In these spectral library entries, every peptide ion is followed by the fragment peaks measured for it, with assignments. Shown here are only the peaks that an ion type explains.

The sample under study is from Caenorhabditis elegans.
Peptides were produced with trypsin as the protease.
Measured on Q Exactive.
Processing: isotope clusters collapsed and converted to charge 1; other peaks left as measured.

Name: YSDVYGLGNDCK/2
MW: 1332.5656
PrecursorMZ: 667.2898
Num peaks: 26
147.113 47 y1
187.108 200 internal DV-CO
215.102 30 internal DV
223.108 371 a2
233.091 87 b2-H2O
250.123 167 y2
251.102 205 b2
287.100 23 internal GND
302.135 120 internal SDV
348.119 327 b3-H2O
365.148 77 y3
366.129 772 b3
435.188 21 internal DVYG
437.204 258 a4
465.197 71 b4
479.191 65 y4
536.213 384 y5
649.295 145 y6
689.297 30 y7-NH3
706.318 769 y7
851.375 52 y8-H2O
852.357 63 y8-NH3
869.382 999 y8
968.451 182 y9
1083.479 283 y10
1170.509 252 y11
Confidence: near certain

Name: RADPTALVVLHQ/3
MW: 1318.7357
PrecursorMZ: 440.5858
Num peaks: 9
284.134 442 y2
343.173 645 b3
350.216 133 internal VLH
397.220 178 y3
496.284 247 y4
523.260 269 b5-H2O
595.354 153 y5
612.311 999 b6
725.390 186 b7
Confidence: near certain

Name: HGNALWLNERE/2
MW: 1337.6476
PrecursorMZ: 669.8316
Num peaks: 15
159.092 229 immonium W
195.088 703 b2
291.119 209 b3-H2O
309.131 170 b3
380.167 329 b4
465.253 59 a5
493.255 367 b5
547.244 87 y4
642.325 91 y5-H2O
679.327 156 b6
846.409 490 y6
959.498 153 y7
1030.533 206 y8
1144.578 460 y9
1201.594 999 y10
Confidence: near certain